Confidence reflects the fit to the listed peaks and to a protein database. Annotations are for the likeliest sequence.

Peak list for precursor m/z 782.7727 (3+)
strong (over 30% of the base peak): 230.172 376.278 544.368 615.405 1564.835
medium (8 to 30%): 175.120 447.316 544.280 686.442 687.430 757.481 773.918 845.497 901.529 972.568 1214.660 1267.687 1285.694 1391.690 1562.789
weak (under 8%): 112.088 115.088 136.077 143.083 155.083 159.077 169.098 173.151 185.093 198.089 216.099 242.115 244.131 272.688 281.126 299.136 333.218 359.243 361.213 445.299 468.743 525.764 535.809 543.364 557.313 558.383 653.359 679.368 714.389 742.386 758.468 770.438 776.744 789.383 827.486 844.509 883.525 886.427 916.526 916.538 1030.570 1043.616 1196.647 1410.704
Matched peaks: y1 376.278, y2 447.316, y3 544.368, y3 2+ 272.688, y4 615.405, y5 686.442, y6 757.481, y7 844.509, y8 901.529, y9 972.568, y10 1043.616, b2 445.299, b3 558.383, b4 687.430, b6 845.497, b7 916.526, b8 1030.570, y8-H2O 883.525, b6-H2O 827.486, b9-H2O 2+ 557.313, b10-H2O 1214.660, b11-H2O 1285.694, b12-NH3 2+ 679.368, b13-H2O 2+ 714.389, int AA-CO 115.088, int AA 143.083, int SA 159.077, int AP 169.098, int NT-H2O 198.089, int NT 216.099, int TAA 244.131, tag ion 230.172
Suggested sequence: SK[TMT6plex]IESAANTTAAAGSAAAPAK[TMT6plex], high
Modifications: a TMT 6/10/11-plex tag on K2 and a TMT 6/10/11-plex tag on K21
Monoisotopic mass: 2345.2956 Da
Error: +0.3 ppm
Intensity explained: 63%
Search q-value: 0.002
Species: Cupriavidus necator
Residues the ladder does not order: S1-K2, S5-A6, T9-A11

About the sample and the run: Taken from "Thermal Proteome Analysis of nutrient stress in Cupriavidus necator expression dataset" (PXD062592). Derived from Cupriavidus necator H16. Sample details: strain: H16; material: cells. For digestion, trypsin was used. The mass spectrometer used for acquisition was Q Exactive. Where isotope peaks gave a fragment's charge, it was converted to its singly charged m/z.